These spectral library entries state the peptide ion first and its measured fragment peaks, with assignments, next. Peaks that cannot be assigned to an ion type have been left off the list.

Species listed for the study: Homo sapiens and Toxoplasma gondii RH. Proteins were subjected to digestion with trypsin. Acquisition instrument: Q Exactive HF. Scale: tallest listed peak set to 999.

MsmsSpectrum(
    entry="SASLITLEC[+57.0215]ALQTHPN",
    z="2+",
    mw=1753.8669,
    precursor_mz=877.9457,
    productMz=[228.098, 230.114, 246.109, 313.187, 341.183, 349.162, 359.193, 367.173, 468.221, 555.314, 578.273, 596.279, 709.362, 940.425, 1069.469, 1182.553, 1396.687],
    int=[117, 73, 93, 100, 254, 59, 92, 98, 81, 73, 68, 174, 220, 453, 999, 264, 581],
    annotation=["b3-18", "y2", "b3", "ALQ internal", "b4-18", "y3-18", "b4", "y3", "y4", "b6-18", "y5-18", "y5", "y6", "y8", "y9", "y10", "y12"]
)
Estimated confidence: 99%

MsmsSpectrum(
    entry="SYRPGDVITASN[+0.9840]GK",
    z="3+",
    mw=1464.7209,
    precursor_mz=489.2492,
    productMz=[129.103, 136.076, 147.113, 186.124, 204.135, 223.108, 251.103, 319.163, 388.184, 406.195, 477.232, 578.279, 676.305, 691.365, 747.377, 775.376, 888.460],
    int=[32, 48, 16, 11, 44, 17, 19, 26, 17, 94, 87, 319, 999, 30, 41, 471, 59],
    annotation=["y1-18", "imm Y", "y1", "y2-18", "y2", "a2", "b2", "y3", "y4-18", "y4", "y5", "y6", "b6", "y7", "a7", "b7", "b8"]
)
Estimated confidence: 99%